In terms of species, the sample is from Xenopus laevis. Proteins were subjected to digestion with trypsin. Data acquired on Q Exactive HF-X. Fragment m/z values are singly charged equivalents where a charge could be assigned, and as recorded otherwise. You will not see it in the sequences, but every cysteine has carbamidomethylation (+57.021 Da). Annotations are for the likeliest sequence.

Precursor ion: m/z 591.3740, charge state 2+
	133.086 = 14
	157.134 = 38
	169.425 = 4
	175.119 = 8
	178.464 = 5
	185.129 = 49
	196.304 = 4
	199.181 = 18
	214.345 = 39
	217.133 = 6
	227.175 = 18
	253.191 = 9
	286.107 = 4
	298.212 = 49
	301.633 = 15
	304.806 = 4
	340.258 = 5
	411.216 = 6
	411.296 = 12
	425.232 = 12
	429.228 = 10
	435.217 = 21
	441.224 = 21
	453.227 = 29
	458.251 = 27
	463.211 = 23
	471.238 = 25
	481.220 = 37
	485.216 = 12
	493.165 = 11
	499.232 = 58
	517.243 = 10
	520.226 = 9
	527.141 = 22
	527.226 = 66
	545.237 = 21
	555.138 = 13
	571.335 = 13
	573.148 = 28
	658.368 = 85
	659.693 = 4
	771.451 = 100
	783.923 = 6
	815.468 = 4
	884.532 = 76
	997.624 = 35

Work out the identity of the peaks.
y1 = 175.119 | y3 = 458.251 | y4 = 571.335 | y5 = 658.368 | y6 = 771.451 | y7 = 884.532 | y8 = 997.624 | b2 = 185.129 | b3 = 298.212 | b4 = 411.296 | y3-NH3 = 441.224 | a2 = 157.134 | int II-CO = 199.181 | int II = 227.175 | int IIL = 340.258

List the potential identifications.
AIILISLPWR - 0.99

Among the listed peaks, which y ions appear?
y1, y3, y4, y5, y6, y7 and y8.

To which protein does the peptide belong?
Cystatin domain-containing protein (XELAEV_18029648mg, A0A974HHY9), residues 127 to 136; the same sequence is also encoded elsewhere (other genes: 5).

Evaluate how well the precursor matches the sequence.
Computed m/z 591.3739, giving +0.2 ppm error.

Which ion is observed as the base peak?
m/z 771.451: y6, the last 6 residues (ISLPWR), charge 1+.